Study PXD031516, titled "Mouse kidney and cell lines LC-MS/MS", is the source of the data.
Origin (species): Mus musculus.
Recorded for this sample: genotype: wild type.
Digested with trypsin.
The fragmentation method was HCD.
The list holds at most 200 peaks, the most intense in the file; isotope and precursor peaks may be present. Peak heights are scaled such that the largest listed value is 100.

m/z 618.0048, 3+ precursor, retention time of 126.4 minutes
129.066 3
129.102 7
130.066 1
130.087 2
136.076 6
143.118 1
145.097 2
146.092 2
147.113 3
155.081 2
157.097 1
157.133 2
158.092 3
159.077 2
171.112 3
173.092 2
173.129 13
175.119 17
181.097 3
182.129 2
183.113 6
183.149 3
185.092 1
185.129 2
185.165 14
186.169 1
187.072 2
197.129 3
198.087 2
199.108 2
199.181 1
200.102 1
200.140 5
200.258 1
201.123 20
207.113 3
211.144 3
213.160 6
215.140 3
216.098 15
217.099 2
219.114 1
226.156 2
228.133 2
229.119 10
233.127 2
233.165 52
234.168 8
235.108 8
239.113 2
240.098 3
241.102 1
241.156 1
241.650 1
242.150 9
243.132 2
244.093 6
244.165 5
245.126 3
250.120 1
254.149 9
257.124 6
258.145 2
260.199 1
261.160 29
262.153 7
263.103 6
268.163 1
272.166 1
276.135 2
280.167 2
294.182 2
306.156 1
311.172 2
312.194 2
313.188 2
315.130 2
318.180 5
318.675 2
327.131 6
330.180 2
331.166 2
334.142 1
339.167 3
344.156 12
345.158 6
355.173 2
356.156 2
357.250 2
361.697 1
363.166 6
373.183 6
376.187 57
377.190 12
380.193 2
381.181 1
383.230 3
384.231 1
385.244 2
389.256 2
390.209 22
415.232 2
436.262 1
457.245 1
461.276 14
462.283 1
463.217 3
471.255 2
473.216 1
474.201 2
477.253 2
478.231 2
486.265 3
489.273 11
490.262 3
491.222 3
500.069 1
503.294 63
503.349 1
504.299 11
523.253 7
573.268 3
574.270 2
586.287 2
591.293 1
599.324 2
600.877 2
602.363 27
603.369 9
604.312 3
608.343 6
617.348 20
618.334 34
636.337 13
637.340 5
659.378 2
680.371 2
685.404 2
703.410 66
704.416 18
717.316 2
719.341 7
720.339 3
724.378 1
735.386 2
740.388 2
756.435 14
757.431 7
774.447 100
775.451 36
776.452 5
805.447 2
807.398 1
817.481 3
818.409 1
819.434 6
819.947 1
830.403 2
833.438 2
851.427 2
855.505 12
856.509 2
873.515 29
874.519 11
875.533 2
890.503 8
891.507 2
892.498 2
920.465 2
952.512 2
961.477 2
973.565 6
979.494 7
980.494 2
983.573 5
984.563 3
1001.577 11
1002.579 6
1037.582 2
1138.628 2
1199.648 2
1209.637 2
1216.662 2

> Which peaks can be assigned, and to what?
* 175.119 = y1 +R
* 262.153 = y2 +S
* 390.209 = y3 +Q
* 503.294 = y4 +I
* 602.363 = y5 +V
* 703.410 = y6 +T
* 774.447 = y7 +A
* 873.515 = y8 +V
* 1001.577 = y9 +Q
* 1216.662 = y11 +SQ
* 261.160 = b2 +LF
* 376.187 = b3 +D
* 489.273 = b4 +I
* 636.337 = b5 +F
* 851.427 = b7 +SQ
* 979.494 = b8 +Q
* 158.092 = y1-NH3
* 245.126 = y2-NH3
* 373.183 = y3-NH3
* 486.265 = y4-NH3
* 685.404 = y6-H2O
* 756.435 = y7-H2O
* 855.505 = y8-H2O
* 983.573 = y9-H2O
* 1199.648 = y11-NH3
* 961.477 = b8-H2O
* 233.165 = a2
* 461.276 = a4
* 608.343 = a5
* 143.118 = internal-VA-CO
* 145.097 = internal-AT-CO
* 155.081 = internal-AT-H2O
* 171.112 = internal-VA
* 173.092 = internal-AT
* 173.129 = internal-TV-CO
* 183.113 = internal-TV-H2O
* 185.165 = internal-VI-CO
* 198.087 = internal-SQ-H2O
* 200.140 = internal-QV-CO
* 201.123 = internal-TV
* 207.113 = internal-FS-CO
* 213.160 = internal-VI
* 216.098 = internal-SQ
* 217.099 = internal-FS-H2O
* 228.133 = internal-QV
* 229.119 = internal-DI
* 235.108 = internal-FS
* 242.150 = internal-IQ
* 257.124 = internal-QQ
* 263.103 = internal-FD
* 344.156 = internal-SQQ
* 345.158 = internal-FSQ-H2O
* 363.166 = internal-FSQ
* 385.244 = internal-ATVI
* 463.217 = internal-DIFS
* 491.222 = internal-FSQQ
* 523.253 = internal-FDIF
* 186.169 = internal-VI-CO iso1
* 234.168 = a2 iso1
* 377.190 = b3 iso1
* 462.283 = a4 iso1
* 504.299 = y4 iso1
* 603.369 = y5 iso1
* 637.340 = b5 iso1
* 704.416 = y6 iso1
* 775.451 = y7 iso1
* 776.452 = y7 iso2
* 856.509 = y8-H2O iso1
* 874.519 = y8 iso1
* 980.494 = b8 iso1
* 1002.579 = y9 iso1

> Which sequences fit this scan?
LFDIFSQQVATVIQSR
Estimated confidence: 99%

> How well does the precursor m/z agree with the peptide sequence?
The calculated m/z is 618.0036, so the error is +1.9 ppm.

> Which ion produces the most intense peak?
That's y7 at m/z 774.447, in other words the last 7 residues (ATVIQSR), charge 1+.

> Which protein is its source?
Vacuolar protein sorting-associated protein 35 (Vps35, Q9EQH3), residues 324 to 339.